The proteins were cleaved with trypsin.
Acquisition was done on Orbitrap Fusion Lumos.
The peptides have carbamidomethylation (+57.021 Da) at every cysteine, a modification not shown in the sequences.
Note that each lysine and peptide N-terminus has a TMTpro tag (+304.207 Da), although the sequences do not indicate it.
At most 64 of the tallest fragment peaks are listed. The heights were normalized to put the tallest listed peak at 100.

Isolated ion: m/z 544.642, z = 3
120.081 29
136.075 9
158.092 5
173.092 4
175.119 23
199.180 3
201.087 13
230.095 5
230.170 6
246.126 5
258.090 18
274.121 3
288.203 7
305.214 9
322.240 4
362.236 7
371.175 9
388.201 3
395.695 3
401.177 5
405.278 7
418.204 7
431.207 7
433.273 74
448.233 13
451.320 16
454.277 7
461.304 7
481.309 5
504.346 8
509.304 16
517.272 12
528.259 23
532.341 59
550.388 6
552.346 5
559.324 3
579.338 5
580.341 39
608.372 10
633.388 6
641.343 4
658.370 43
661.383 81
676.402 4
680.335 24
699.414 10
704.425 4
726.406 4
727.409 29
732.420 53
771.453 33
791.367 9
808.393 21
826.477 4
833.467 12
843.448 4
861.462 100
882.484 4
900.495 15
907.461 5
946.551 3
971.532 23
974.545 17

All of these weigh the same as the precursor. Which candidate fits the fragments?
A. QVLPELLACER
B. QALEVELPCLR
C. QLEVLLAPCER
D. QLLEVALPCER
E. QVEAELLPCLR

Option E: QVEAELLPCLR. Totals of matched b and y ions: 3 for A, 6 for B, 2 for C, 2 for D and 13 for E.

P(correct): 99%
Fragment ions:
* 861.462 = b5
* 661.383 = b3
* 433.273 = b1
* 532.341 = b2
* 732.420 = b4
* 658.370 = y5
* 771.453 = y6
* 528.259 = y4-17
* 971.532 = y8
* 175.119 = y1
* 258.090 = PC internal
* 974.545 = b6
* 900.495 = y7
* 201.087 = EA internal
* 448.233 = y3
* 833.467 = a5
* 371.175 = LPC internal
* 305.214 = whole tag
* 504.346 = a2
* 431.207 = y3-17
* 288.203 = y2
* 405.278 = a1
* 633.388 = a3
* 246.126 = CL-28 internal
* 230.095 = PC-28 internal
* 158.092 = y1-17
* 704.425 = a4
* 882.484 = y7-18
* 843.448 = b5-18
* 641.343 = y5-17
* 173.092 = EA-28 internal
* 274.121 = CL internal
* 946.551 = a6
Probably co-isolated: GFAFVQYVNER/3 at m/z 545.29, with y3 418.204, b2 509.304, y4 517.272, b3 580.341, y5 680.335, b4 727.409, y6 808.393, b5 826.477, y7 907.461